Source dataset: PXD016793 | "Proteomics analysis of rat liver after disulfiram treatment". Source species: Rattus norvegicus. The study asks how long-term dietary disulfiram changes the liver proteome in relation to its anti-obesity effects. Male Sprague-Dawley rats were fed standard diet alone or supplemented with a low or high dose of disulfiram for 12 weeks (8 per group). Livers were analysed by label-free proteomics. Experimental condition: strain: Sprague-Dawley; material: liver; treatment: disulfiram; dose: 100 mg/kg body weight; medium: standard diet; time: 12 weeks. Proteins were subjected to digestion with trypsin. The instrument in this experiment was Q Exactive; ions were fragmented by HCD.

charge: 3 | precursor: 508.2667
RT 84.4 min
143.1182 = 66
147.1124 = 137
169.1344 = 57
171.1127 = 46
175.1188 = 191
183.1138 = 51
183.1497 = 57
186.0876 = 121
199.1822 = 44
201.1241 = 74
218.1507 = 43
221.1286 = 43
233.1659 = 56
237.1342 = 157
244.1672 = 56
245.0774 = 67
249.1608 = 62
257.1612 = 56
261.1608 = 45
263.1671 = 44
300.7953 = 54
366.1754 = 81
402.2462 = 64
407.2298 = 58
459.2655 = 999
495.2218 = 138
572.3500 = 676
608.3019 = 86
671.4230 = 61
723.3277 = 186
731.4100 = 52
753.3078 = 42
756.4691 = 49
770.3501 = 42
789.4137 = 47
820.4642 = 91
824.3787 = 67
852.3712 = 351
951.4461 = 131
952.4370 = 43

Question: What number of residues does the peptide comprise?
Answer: 13 residues long.

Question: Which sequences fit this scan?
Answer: VHEEIDEVIGQVR (99%)

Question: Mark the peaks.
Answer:
y4: 459.27
y5: 572.35
b7: 852.37
y1: 175.12
b6: 723.33
b2: 237.13
b4: 495.22
b8: 951.45
internal GQ: 186.09
b5: 608.30
b3: 366.18
internal DE: 245.08
a7: 824.38
internal IG-CO: 143.12
y3: 402.25
y6: 671.42
y2-NH3: 257.16
internal IG: 171.11

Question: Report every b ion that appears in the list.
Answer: b2, b3, b4, b5, b6, b7 and b8.

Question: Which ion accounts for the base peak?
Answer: Assignment for m/z 459.2655: y4, i.e. the last 4 residues (GQVR), charge 1+.

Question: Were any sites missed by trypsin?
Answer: Zero missed sites.